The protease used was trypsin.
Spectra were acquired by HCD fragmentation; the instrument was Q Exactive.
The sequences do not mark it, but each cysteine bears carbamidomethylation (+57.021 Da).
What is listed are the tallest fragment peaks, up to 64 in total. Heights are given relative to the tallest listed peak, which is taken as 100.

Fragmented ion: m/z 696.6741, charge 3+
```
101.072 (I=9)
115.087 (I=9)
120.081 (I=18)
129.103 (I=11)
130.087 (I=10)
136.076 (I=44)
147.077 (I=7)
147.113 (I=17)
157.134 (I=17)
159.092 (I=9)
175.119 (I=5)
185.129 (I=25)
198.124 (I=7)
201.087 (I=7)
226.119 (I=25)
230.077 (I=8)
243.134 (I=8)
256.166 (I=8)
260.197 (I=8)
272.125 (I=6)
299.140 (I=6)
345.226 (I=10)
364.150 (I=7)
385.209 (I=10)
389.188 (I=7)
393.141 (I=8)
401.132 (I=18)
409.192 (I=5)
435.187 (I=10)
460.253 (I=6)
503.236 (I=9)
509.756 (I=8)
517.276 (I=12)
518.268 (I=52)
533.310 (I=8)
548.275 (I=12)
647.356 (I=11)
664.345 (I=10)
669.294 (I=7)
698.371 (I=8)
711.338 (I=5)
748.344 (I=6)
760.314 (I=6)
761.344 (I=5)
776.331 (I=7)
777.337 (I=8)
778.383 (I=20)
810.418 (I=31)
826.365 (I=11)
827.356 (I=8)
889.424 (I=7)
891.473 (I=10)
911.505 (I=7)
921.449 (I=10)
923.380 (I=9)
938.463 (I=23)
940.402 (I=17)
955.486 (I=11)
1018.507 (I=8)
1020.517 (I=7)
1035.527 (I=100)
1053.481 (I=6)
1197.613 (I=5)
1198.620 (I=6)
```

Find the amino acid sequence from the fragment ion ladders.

Precursor at m/z 696.6741 and 3+, hence neutral mass 2087.000 Da.

Here is the y series, read from the C-terminus and starting from water plus a proton (19.018):
y1 147.113: +128.095 = K
y2 260.197: +113.084 = L/I
y4 533.310: +273.113 = a gap that fits C(+57.02) + L/I, or S + W (order open)
y5 647.356: +114.046 = N
y6 810.418: +163.062 = Y
y8 1035.527: +225.109 = a gap that fits P + Q (order open)
Subtracting the last y ion from MH+: 1052.48 = a gap of unknown composition

b series | from N-terminus | start H+ (1.007):
b2 185.129: +184.122 = a gap that fits A + L/I (order open)
b3 256.166: +71.037 = A
b4 385.209: +129.043 = E
b5 548.275: +163.066 = Y
b6 711.338: +163.063 = Y
b7 826.365: +115.027 = D
b8 940.402: +114.037 = N
b9 1053.481: +113.079 = L/I

Partial sequence: (184.122 Da)AEYYDNL(225.109 Da)YN(273.113 Da)LK. Any L could be I.

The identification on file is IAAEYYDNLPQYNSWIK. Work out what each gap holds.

184.122 = IA (calculated 184.121)
225.109 = PQ (calculated 225.111)
273.113 = SW (calculated 273.111)
Total: 2087.000 Da calculated, 2087.000 Da from the precursor.

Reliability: very strong, 99%
Assignments:
- y(8), 1035.53
- y(8)++, 518.27
- imm. Y, 136.08
- y(6), 810.42
- internal PQ, 226.12
- b(2), 185.13
- b(8), 940.40
- y(1), 147.11
- a(2), 157.13
- b(5), 548.28
- y(1)-H2O, 129.10
- y(5), 647.36
- b(7), 826.37
- y(1)-NH3, 130.09
- internal AAEY, 435.19
- b(4), 385.21
- y(7)-NH3, 921.45
- imm. Q, 101.07
- b(8)-NH3, 923.38
- imm. W, 159.09
- y(4), 533.31
- y(8)-NH3++, 509.76
- y(2), 260.20
- internal DN, 230.08
- y(8)-NH3, 1018.51
- internal YDN, 393.14
- b(3), 256.17
- internal AEY, 364.15
- internal PQ-CO, 198.12
- internal AE, 201.09
- internal AAE, 272.13
- b(9), 1053.48
- b(6), 711.34